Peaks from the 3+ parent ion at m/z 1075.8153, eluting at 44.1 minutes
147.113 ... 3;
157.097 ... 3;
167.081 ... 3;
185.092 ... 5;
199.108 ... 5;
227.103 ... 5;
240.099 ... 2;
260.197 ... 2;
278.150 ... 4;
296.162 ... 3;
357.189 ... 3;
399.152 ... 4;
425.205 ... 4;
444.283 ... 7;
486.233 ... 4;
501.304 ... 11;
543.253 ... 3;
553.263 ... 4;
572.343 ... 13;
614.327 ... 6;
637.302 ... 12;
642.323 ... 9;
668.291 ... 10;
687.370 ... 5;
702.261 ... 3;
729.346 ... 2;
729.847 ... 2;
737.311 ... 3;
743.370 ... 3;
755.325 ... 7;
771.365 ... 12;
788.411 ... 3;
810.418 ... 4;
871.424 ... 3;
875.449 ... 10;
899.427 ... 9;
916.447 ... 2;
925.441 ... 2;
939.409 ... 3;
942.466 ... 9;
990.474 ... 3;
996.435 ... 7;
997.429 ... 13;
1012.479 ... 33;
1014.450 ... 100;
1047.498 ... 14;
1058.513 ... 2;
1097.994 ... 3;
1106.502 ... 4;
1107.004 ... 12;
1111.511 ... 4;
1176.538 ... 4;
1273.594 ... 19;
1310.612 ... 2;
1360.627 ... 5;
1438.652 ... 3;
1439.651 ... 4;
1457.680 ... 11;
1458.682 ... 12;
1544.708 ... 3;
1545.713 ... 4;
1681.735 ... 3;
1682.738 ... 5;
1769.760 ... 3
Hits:
  RAEEGVEQDPPTEQDSPSPEGDSTDAGPSIK | 99%
Monoisotopic mass: 3224.4229 Da | Explained intensity: 82% | Bond coverage: 24 of 30 | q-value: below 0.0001 | Protein: Ras family protein (TGME49_249170, A0A125YIX5) | Organism: Toxoplasma gondii | Neutral mass: 3224.424 Da | Residues the ladder does not order: R1-E3, P11-E13, Q14-D15, P28-S29
Fragment ions: 147.113 y1 | 157.097 internal-GV | 167.081 internal-SP-18 | 185.092 internal-SP | 199.108 internal-PT | 227.103 internal-PE | 260.197 y2 | 278.150 internal-PPT-18 | 296.162 internal-PPT | 357.189 b3 | 399.152 internal-PEGD | 425.205 internal-PPTE | 444.283 y4 | 486.233 b4 | 501.304 y5 | 543.253 b5 | 553.263 internal-PPTEQ | 572.343 y6 | 614.327 a6 | 637.302 y13^2 | 642.323 b6 | 668.291 internal-PPTEQD | 687.370 y7 | 729.346 y15^2 | 729.847 y15^2 isotope | 743.370 a7 | 771.365 b7 | 788.411 y8 | 871.424 a8 | 875.449 y9 | 899.427 b8 | 990.474 y10 | 996.435 b9-18 | 997.429 b9-17 | 1014.450 b9 | 1047.498 y11 | 1097.994 y22-17^2 | 1106.502 y22^2 | 1111.511 b10 | 1176.538 y12 | 1273.594 y13 | 1360.627 y14 | 1438.652 b13 | 1439.651 b13 isotope | 1457.680 y15 | 1458.682 y15 isotope | 1544.708 y16 | 1545.713 y16 isotope | 1681.735 b15 | 1682.738 b15 isotope

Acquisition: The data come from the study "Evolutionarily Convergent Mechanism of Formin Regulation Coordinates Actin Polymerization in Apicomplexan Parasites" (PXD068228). The sample derives from Toxoplasma gondii ME49. The sample: strain: ME49; extract: in-gel tryptic digest. Proteins were proteolysed with trypsin. Acquired on Orbitrap Eclipse.